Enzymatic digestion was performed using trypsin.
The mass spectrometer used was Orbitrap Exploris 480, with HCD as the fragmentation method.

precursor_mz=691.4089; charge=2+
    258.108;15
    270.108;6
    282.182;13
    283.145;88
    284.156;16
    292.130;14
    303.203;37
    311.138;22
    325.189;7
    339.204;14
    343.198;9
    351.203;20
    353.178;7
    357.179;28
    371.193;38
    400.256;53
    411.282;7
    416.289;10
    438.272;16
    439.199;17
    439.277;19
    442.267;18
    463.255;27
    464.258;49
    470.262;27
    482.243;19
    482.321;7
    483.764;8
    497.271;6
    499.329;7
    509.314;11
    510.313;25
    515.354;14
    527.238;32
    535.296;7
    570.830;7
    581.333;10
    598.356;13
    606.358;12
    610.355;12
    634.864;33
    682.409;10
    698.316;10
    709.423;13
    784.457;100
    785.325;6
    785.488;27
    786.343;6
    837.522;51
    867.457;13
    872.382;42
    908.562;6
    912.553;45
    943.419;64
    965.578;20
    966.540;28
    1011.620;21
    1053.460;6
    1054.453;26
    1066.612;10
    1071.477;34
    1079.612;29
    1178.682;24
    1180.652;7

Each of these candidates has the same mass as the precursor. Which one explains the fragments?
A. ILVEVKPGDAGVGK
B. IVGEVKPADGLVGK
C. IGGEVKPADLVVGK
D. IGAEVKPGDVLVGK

D fits best. Tally of matched b and y ions: 5 for A, 7 for B, 8 for C and 16 for D.

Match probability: 0.99
Peaks accounted for: 258.108 is int. GAE; 270.108 is int. PGD; 303.203 is y3; 339.204 is b7-H2O++; 343.198 is a4; 353.178 is b4-H2O; 357.179 is int. GAEV; 371.193 is b4; 416.289 is y4; 442.267 is a5; 470.262 is b5; 483.764 is b10++; 515.354 is y5; 570.830 is y11++; 581.333 is b6-NH3; 598.356 is b6; 606.358 is y12++; 634.864 is y13++; 682.409 is precursor-H2O++; 784.457 is y8; 867.457 is b9; 912.553 is y9; 1011.620 is y10; 1079.612 is b11; 1178.682 is b12
Another precursor seems to contribute: FYQASSSEMFGK/2 at m/z 691.31, with 311.138 is b2; 351.203 is y3; 439.199 is b3; 482.243 is y4; 698.316 is y6; 872.382 is y8; 943.419 is y9; 1071.477 is y10